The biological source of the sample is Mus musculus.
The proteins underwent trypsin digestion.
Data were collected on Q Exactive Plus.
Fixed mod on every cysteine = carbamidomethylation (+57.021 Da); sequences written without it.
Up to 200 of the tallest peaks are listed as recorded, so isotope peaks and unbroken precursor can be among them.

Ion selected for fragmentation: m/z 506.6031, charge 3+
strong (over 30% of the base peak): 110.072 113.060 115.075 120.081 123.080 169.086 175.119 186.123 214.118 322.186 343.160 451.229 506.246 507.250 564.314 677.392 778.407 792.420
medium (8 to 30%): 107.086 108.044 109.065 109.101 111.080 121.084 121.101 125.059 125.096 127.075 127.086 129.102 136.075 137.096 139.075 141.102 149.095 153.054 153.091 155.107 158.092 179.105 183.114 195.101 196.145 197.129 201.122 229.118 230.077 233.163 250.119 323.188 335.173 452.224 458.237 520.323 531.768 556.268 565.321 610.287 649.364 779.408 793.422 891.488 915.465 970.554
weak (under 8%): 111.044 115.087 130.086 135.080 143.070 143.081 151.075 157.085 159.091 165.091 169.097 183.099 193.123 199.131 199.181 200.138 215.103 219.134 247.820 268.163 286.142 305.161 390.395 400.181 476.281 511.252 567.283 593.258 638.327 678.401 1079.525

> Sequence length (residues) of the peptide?
13 amino acid residues.

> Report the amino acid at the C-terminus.
It is arginine (R).

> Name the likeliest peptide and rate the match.
NVLNDAVDLLEFR
P(correct): 0.99
Runners-up: none found

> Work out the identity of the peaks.
120.081 is F immonium, 121.084 is F immonium 13C, 158.092 is y1-NH3, 175.119 is y1, 186.123 is a2, 214.118 is b2, 305.161 is y2-NH3, 322.186 is y2, 323.188 is y2 13C, 343.160 is LND internal, 400.181 is NDAV internal, 451.229 is y3, 556.268 is b5, 564.314 is y4, 565.321 is y4 13C, 610.287 is b6-NH3, 677.392 is y5, 678.401 is y5 13C, 792.420 is y6, 793.422 is y6 13C, 891.488 is y7

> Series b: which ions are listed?
b2 and b5.

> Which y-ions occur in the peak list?
y1, y2, y3, y4, y5, y6 and y7.

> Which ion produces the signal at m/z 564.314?
mz=564.314; ion=y4; description=the last 4 residues (LEFR), charge 1+

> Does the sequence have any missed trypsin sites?
The peptide contains none.